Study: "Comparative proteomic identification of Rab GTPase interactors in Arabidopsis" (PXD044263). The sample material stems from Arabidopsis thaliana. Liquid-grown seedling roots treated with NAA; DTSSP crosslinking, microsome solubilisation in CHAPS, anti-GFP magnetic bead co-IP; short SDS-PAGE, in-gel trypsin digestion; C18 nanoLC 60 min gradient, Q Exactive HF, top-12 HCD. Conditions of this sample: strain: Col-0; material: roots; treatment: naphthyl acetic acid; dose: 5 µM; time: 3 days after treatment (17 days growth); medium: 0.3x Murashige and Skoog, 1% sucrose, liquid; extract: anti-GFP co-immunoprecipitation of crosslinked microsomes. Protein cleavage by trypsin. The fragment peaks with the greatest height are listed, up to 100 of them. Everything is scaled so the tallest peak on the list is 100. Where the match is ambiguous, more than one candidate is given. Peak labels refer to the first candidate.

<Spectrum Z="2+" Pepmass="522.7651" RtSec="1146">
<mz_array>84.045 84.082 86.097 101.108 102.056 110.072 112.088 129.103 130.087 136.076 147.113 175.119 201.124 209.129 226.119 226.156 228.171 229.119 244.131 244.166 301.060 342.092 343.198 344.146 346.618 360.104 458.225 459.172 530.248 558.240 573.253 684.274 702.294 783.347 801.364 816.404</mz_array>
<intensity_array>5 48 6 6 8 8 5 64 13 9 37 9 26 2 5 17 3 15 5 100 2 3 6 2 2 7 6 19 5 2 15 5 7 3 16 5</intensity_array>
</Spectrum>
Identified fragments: 147.11 [y1 +K] | 244.17 [y2 +P] | 816.40 [y7] | 229.12 [b2 +VE] | 344.15 [b3 +D] | 459.17 [b4 +D] | 558.24 [b5 +V] | 801.36 [b7 +KD] | 129.10 [y1-H2O] | 130.09 [y1-NH3] | 226.16 [y2-H2O] | 783.35 [b7-H2O] | 201.12 [a2] | 530.25 [a5] | 228.17 [int(VK)] | 244.13 [int(KD)] | 342.09 [int(EDD-H2O)] | 343.20 [int(DVK)] | 360.10 [int(EDD)] | 458.23 [int(DDVK)] | 84.05 [imm. E-H2O] | 84.08 [imm. K-NH3] | 101.11 [imm. K] | 102.06 [imm. E]
Match: VEDDVKDPK, 0.99
PTMs: none
Molecular formula: C44H73N11O18
Calculated mass: 1043.5135 Da
Share of listed intensity explained: 85%
Backbone bonds with an ion: 6 of 8
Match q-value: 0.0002